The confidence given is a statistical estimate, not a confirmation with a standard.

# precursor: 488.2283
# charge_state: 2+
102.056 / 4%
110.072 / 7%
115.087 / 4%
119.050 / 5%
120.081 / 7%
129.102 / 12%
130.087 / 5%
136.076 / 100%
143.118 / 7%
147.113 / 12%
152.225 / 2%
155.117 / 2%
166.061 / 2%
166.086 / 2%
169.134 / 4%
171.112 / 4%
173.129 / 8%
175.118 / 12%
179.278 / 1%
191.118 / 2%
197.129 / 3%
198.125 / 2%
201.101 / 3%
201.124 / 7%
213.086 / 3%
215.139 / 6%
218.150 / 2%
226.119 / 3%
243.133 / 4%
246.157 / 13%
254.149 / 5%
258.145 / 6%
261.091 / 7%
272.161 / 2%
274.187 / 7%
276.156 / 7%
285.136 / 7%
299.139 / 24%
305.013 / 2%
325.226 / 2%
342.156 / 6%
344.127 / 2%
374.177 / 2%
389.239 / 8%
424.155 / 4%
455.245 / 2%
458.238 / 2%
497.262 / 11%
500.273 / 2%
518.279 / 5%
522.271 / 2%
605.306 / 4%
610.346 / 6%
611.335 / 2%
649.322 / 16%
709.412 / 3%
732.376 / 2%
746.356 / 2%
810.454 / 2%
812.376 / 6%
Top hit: YYMELEK
Probability: 99%
Modifications: none | Chemical formula: C45H66N8O14S | Calculated mass: 974.4419 Da | Error: +0.1 ppm | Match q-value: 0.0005 | Protein: Uncharacterized protein YceH (yceH, O34833) | Position in protein: 162-168 | Taxon: Bacillus subtilis | Measured neutral mass: 974.442 Da
Assigned peaks: 102.06 -> Imm-E, 129.10 -> y1-H2O, 130.09 -> y1-NH3, 136.08 -> Imm-Y, 147.11 -> y1, 215.14 -> internal EL-CO, 243.13 -> internal EL, 258.15 -> y2-H2O, 261.09 -> internal ME, 276.16 -> y2, 299.14 -> a2, 374.18 -> internal MEL, 389.24 -> y3, 424.16 -> internal YME, 500.27 -> y4-H2O, 518.28 -> y4, 649.32 -> y5, 812.38 -> y6

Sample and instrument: The sample was prepared from Bacillus subtilis subsp. subtilis str. 168. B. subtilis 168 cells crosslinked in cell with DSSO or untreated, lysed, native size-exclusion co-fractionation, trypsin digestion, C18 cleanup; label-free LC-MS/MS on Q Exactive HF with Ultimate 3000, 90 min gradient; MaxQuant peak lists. Sample conditions: strain: 168. Digestion protease: trypsin.